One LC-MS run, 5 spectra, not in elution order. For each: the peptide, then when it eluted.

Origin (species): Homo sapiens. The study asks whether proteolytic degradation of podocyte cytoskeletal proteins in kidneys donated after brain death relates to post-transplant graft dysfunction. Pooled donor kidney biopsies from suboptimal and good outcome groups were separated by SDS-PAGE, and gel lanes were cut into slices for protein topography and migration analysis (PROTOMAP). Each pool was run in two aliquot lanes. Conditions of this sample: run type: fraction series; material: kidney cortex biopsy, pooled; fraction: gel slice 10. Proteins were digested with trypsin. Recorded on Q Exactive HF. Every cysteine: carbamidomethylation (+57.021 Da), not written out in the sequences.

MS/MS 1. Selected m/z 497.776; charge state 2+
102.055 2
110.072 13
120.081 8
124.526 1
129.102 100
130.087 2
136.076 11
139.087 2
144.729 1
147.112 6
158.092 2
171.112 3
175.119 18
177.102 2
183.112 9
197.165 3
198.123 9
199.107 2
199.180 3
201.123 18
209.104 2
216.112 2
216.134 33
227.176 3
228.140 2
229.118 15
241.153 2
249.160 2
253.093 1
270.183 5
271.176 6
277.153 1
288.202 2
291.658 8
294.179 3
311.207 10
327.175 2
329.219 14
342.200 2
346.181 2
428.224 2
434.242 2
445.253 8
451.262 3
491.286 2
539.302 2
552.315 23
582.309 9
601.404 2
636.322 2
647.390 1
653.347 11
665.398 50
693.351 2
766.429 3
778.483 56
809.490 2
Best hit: DLLAHVGRN
Certainty: 0.99
Lower-ranked matches: none
Identified fragments: y3 = 346.181, y4 = 445.253, y5 = 582.309, y5++ = 291.658, y6 = 653.347, y6++ = 327.175, y7 = 766.429, b2 = 229.118, b3 = 342.200, y4-NH3 = 428.224, y6-NH3 = 636.322, a2 = 201.123, Imm-H = 110.072
RT: 35.0 min

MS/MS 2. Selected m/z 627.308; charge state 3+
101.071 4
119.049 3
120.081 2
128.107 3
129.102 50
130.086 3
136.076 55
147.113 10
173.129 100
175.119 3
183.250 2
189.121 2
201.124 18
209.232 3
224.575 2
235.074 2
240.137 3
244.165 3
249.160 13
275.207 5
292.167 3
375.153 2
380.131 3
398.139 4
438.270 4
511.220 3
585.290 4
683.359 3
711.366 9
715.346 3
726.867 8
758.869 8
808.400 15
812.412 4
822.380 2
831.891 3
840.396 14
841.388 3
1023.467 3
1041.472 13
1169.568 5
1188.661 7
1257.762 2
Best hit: SLYSM[+15.9949]IKNDTSGEYKK
Certainty: 0.99
Lower-ranked matches: none
Identified fragments: y1 = 147.113, y2 = 275.207, y3 = 438.270, y6 = 711.366, y7 = 812.412, y9 = 1041.472, y12++ = 715.346, y13++ = 758.869, y14++ = 840.396, b2 = 201.124, b10 = 1169.568, y1-H2O = 129.102, y1-NH3 = 130.086, y9-H2O = 1023.467, y13-CH4SO++ = 726.867, y14-CH4SO++ = 808.400, y14-NH3++ = 831.891, a2 = 173.129, int. SM[+15.9949] = 235.074, int. YK = 292.167, int. TSGE = 375.153, int. YSM[+15.9949] = 398.139, int. LYSM[+15.9949] = 511.220, Imm-Y = 136.076
RT: 38.4 min

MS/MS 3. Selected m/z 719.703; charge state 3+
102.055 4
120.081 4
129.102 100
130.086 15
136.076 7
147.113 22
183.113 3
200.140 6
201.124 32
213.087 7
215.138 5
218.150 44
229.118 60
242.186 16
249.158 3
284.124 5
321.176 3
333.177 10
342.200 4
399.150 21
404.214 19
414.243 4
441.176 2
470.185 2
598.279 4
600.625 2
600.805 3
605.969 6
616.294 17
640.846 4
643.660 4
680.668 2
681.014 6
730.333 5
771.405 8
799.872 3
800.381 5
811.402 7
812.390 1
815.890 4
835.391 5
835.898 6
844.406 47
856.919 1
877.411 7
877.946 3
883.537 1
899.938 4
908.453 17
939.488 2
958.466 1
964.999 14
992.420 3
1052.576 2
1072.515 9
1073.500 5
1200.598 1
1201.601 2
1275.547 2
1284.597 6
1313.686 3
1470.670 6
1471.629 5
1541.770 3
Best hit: VELKGTVRPANDFNPDADAK
Certainty: 0.99
Lower-ranked matches: none
Identified fragments: y1 = 147.113, y2 = 218.150, y3 = 333.177, y4 = 404.214, y6 = 616.294, y7 = 730.333, y8 = 877.411, y15++ = 815.890, y16++ = 844.406, y17++ = 908.453, y17+++ = 605.969, y18++ = 964.999, b2 = 229.118, b3 = 342.200, b8 = 883.537, b12++ = 640.846, b14++ = 771.405, y1-H2O = 129.102, y1-NH3 = 130.086, y2-H2O = 200.140, y6-H2O = 598.279, y16-NH3++ = 835.898, y17-NH3++ = 899.938, a2 = 201.124, int. PD = 213.087, int. LK = 242.186, int. PDA = 284.124, int. PDAD = 399.150, int. GTVR = 414.243, int. PDADA = 470.185, Imm-E = 102.055, Imm-F = 120.081
RT: 37.0 min

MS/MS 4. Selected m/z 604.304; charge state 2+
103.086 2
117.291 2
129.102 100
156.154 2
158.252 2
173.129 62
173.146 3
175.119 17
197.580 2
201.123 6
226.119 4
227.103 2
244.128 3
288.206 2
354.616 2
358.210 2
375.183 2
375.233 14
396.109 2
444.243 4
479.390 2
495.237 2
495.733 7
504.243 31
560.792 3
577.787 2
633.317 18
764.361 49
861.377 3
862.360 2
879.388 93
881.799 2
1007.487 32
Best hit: SLKDMEESIR
Certainty: 0.99
Lower-ranked matches: none
Identified fragments: y1 = 175.119, y2 = 288.206, y3 = 375.233, y5 = 633.317, y6 = 764.361, y7 = 879.388, y8 = 1007.487, y8++ = 504.243, y9++ = 560.792, b2 = 201.123, b4 = 444.243, y3-NH3 = 358.210, y7-H2O = 861.377, y7-NH3 = 862.360, y8-H2O++ = 495.237, y8-NH3++ = 495.733, a2 = 173.129, int. KD = 244.128
RT: 38.4 min

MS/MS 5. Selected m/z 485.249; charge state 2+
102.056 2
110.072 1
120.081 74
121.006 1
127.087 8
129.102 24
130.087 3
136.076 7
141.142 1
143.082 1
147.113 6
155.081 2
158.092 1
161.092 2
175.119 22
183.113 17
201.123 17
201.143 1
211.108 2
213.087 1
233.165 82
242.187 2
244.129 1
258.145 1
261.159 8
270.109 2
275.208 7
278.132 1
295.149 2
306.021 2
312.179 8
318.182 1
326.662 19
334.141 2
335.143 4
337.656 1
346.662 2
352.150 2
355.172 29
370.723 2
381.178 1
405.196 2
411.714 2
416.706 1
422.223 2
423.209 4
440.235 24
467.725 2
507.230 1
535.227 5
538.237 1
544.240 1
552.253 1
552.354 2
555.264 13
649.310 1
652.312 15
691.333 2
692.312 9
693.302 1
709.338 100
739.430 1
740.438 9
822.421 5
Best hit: FIGPDQHR
Certainty: 0.99
Lower-ranked matches: none
Identified fragments: y1 = 175.119, y2 = 312.179, y3 = 440.235, y4 = 555.264, y4++ = 278.132, y5 = 652.312, y5++ = 326.662, y6 = 709.338, y6++ = 355.172, y7 = 822.421, y7++ = 411.714, b2 = 261.159, b3 = 318.182, y1-NH3 = 158.092, y2-NH3 = 295.149, y3-H2O = 422.223, y3-NH3 = 423.209, y4-NH3 = 538.237, y6-H2O = 691.333, y6-NH3 = 692.312, y6-NH3++ = 346.662, a2 = 233.165, int. GP-CO = 127.087, int. GP = 155.081, int. PD = 213.087, int. GPD = 270.109, Imm-H = 110.072, Imm-F = 120.081
RT: 25.0 min